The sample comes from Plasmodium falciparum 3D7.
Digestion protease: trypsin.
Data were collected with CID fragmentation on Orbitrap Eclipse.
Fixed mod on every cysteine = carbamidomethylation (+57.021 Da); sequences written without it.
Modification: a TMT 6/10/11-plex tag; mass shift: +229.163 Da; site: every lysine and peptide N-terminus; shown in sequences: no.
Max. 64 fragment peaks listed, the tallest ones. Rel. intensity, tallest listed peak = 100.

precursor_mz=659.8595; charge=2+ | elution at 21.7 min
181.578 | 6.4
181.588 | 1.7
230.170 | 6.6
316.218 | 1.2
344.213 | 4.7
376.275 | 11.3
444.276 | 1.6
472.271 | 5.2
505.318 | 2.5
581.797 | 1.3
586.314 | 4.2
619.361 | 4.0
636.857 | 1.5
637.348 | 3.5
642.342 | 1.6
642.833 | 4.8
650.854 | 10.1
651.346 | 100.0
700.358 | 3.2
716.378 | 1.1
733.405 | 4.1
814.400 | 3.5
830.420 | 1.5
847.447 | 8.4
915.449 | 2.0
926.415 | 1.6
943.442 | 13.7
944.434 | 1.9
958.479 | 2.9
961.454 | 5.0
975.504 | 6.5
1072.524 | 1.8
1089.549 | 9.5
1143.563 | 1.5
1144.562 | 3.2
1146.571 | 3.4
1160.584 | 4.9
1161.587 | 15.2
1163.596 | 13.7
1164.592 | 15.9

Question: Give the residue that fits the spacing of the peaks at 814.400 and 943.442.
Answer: The interval measures 129.042 and matches glutamate (E), residue mass 129.043.

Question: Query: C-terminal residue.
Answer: Lysine, written K.

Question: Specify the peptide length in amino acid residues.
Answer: Peptide length = 7 residues.

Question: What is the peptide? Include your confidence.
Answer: NQNNNEK
Certainty: firm, 99%
Other possibilities: -

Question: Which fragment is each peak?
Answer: 651.346 = precursor-17(2+); 943.442 = b6; 376.275 = y1; 650.854 = precursor-18(2+); 847.447 = y5; 230.170 = intact tag; 975.504 = y6; 472.271 = b2; 344.213 = b1; 586.314 = b3; 733.405 = y4; 619.361 = y3; 814.400 = b5; 700.358 = b4; 958.479 = y6-17; 505.318 = y2; 915.449 = a6; 444.276 = a2; 926.415 = b6-17; 830.420 = y5-17; 316.218 = a1; 716.378 = y4-17

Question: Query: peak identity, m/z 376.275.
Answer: For m/z 376.275, the assignment is y1: the last residue (K), charge 1+.

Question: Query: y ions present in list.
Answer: y1, y2, y3, y4, y5 and y6.

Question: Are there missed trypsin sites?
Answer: Missed sites: 0.